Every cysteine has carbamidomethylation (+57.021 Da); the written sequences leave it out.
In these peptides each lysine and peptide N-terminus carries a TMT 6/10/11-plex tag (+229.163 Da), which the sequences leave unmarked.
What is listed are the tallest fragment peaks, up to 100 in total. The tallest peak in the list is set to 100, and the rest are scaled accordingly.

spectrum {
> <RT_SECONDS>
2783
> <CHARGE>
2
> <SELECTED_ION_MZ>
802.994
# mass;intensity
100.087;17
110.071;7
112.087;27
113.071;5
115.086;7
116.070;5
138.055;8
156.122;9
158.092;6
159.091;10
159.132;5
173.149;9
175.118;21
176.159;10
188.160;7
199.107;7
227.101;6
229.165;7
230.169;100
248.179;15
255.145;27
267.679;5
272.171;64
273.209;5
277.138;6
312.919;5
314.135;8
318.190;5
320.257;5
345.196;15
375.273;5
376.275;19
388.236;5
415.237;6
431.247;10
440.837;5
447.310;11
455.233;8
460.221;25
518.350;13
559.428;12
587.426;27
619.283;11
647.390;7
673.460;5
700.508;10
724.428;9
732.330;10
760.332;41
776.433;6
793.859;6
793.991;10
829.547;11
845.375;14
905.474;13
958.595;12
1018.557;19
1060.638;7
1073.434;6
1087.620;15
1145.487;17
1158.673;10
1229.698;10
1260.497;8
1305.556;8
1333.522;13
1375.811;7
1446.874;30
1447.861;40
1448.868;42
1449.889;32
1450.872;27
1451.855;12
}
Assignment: KIEEEAAK
How sure: firm
Next best: none close
Calculated monoisotopic mass: 1603.9754 Da | Share of listed intensity explained: 28% | Bond coverage: 7 of 7 | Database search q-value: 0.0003 | Neutral mass: 1603.973 Da | Stretches of unproven order: none
Marked peaks: cleaved tag (230.169); b1+ (587.426); y7+ (1018.557); y1+ (376.275); y3+ (518.350); y6+ (905.474); a1+ (559.428); b4+ (958.595); y2+ (447.310); b3+ (829.547); b6+ (1158.673); b7+ (1229.698); precursor-H2O++ (793.991); b2+ (700.508); y4+ (647.390); y5+ (776.433)
Likely also present: DDGGGEPESMEPR, 2+, precursor 802.86. Ions: y1+ (175.118); y2+ (272.171); b2+ (460.221); y5+ (619.283); b6+ (760.332); y7+ (845.375); y11+ (1145.487)

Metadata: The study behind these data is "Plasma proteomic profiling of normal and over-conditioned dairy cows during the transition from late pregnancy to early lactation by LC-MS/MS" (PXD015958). The sample was taken from Bos taurus. Enzyme used for proteolysis: trypsin. Spectra from Q Exactive Plus.